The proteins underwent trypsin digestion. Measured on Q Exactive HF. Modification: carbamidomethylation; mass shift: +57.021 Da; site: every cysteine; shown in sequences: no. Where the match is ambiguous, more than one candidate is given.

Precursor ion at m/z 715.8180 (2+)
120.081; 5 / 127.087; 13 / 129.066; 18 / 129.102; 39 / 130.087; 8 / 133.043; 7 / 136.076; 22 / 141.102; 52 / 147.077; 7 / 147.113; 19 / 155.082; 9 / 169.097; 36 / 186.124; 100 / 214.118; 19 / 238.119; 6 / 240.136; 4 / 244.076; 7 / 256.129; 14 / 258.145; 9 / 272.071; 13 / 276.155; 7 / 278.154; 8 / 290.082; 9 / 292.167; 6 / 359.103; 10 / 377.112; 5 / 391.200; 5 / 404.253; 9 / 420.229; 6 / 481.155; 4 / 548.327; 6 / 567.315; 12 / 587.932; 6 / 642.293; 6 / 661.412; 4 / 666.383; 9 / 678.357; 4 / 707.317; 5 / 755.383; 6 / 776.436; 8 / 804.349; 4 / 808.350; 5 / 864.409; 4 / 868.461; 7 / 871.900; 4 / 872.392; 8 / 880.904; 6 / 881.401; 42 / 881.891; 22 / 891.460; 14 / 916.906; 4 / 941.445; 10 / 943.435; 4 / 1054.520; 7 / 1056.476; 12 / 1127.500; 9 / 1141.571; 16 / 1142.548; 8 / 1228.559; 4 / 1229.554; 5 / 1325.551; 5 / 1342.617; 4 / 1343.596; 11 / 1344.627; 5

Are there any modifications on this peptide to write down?
No, none to report.

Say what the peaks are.
147.113 = y(1), 278.154 = y(2), 420.229 = y(4), 548.327 = y(5), 661.412 = y(6), 776.436 = y(7), 891.460 = y(8), 1054.520 = y(9), 1141.571 = y(10), 290.082 = b(2), 377.112 = b(3), 129.102 = y(1)-H2O, 130.087 = y(1)-NH3, 642.293 = y(11)-H2O²⁺, 272.071 = b(2)-H2O, 359.103 = b(3)-H2O, 707.317 = parent-NH3²⁺, 481.155 = internal SYDD, 133.043 = immonium C(cam), 136.076 = immonium Y

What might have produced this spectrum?
ECSYDDIKAAMK (0.99)

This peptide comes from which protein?
Glyceraldehyde-3-phosphate dehydrogenase (A0A3G2FQ33), residues 109 to 120.